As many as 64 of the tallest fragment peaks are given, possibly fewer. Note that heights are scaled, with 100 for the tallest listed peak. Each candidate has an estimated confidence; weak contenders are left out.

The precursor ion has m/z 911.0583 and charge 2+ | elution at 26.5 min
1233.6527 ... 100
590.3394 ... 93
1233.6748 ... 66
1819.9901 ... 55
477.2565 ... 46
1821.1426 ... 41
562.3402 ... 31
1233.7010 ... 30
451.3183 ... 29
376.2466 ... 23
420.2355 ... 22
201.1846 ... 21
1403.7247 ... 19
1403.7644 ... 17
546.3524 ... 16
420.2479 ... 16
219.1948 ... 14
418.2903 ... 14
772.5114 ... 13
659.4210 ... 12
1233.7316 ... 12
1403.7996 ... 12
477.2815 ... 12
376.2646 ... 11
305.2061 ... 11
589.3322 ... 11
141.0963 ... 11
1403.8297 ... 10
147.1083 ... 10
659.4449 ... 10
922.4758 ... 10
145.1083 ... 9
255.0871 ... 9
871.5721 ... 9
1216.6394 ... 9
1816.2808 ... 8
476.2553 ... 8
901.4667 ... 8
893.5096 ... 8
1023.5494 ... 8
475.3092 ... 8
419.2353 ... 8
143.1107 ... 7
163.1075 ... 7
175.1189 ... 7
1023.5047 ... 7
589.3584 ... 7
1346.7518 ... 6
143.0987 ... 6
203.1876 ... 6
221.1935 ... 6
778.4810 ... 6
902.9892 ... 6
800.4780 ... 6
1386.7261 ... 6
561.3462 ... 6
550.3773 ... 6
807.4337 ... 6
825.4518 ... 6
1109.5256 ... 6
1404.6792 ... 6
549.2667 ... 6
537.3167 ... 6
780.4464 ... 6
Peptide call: (itraq8)-AVALIVGDNNVK(itraq8), probability 0.90
Formula: C67[13C]14H141N21[15N]2O23
Calculated mass: 1820.0981 Da
Backbone bonds with an ion: 10 of 11
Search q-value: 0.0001
Precursor neutral mass: 1820.102 Da
Residues the ladder does not order: none
Interpreted peaks:
1233.6527 ... 100 ?
590.3394 ... 93 ?
1233.6748 ... 66 ?
1819.9901 ... 55 ?
477.2565 ... 46 ?
1821.1426 ... 41 ?
562.3402 ... 31 ?
1233.7010 ... 30 ?
451.3183 ... 29 y1
376.2466 ... 23 b1
420.2355 ... 22 ?
201.1846 ... 21 ?
1403.7247 ... 19 ?
1403.7644 ... 17 ?
546.3524 ... 16 b3
420.2479 ... 16 ?
219.1948 ... 14 ?
418.2903 ... 14 ?
772.5114 ... 13 b5
659.4210 ... 12 ?
1233.7316 ... 12 ?
1403.7996 ... 12 ?
477.2815 ... 12 ?
376.2646 ... 11 ?
305.2061 ... 11 ?
589.3322 ... 11 ?
141.0963 ... 11 ?
1403.8297 ... 10 ?
147.1083 ... 10 ?
659.4449 ... 10 b4
922.4758 ... 10 ?
145.1083 ... 9 ?
255.0871 ... 9 ?
871.5721 ... 9 b6
1216.6394 ... 9 ?
1816.2808 ... 8 ?
476.2553 ... 8 ?
901.4667 ... 8 ?
893.5096 ... 8 y5
1023.5494 ... 8 ?
475.3092 ... 8 b2
419.2353 ... 8 ?
143.1107 ... 7 ?
163.1075 ... 7 ?
175.1189 ... 7 ?
1023.5047 ... 7 ?
589.3584 ... 7 ?
1346.7518 ... 6 ?
143.0987 ... 6 ?
203.1876 ... 6 ?
221.1935 ... 6 ?
778.4810 ... 6 y4
902.9892 ... 6 ?
800.4780 ... 6 ?
1386.7261 ... 6 ?
561.3462 ... 6 ?
550.3773 ... 6 y2
807.4337 ... 6 ?
825.4518 ... 6 ?
1109.5256 ... 6 ?
1404.6792 ... 6 ?
549.2667 ... 6 ?
537.3167 ... 6 ?
780.4464 ... 6 ?

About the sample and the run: Organism of origin: Arachis hypogaea. Experimental condition: run type: fraction series; material: shell; extract: high-pH reversed-phase peptide fraction; itraq channels: mixed treatment conditions. Enzymatic digestion was performed using trypsin. Analysis was carried out on TripleTOF 5600.